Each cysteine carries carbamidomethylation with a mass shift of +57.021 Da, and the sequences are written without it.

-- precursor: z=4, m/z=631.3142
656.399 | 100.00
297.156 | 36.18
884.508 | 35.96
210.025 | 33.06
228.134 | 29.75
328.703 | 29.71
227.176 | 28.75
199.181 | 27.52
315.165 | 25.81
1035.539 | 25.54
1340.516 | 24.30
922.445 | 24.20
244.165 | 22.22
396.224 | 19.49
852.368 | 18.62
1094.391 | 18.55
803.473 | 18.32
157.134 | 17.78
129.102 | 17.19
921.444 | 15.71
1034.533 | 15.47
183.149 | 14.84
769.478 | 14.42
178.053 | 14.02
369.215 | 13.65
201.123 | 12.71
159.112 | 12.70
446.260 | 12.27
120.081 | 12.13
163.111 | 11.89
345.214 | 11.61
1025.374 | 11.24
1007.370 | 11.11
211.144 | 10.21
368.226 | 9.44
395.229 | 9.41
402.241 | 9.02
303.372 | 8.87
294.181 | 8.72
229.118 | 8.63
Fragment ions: 129.102 (y1-H2O+); 183.149 (internal LP-CO); 201.123 (internal SI); 211.144 (internal LP); 228.134 (b2+); 229.118 (internal ID); 244.165 (y2+); 297.156 (b3-H2O+); 315.165 (b3+); 328.703 (y6++); 345.214 (y3+); 396.224 (b4-H2O+); 446.260 (y4+); 656.399 (y6+); 769.478 (y7+); 884.508 (y8+)
Best hit: LNSVPEEHTDDNSSIDLPLTTPK
ID confidence: highly likely
Other contenders: none found
Formula: C107H172N28O42 | Matched intensity: 50% | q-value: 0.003 | Observed mass: 2521.228 Da | Order not fixed by the main ion series: L1-N2, V4-I15, P18-L19, P22-K23

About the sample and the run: Digestion of the proteins employed trypsin. Spectra from Q Exactive, fragmentation method HCD.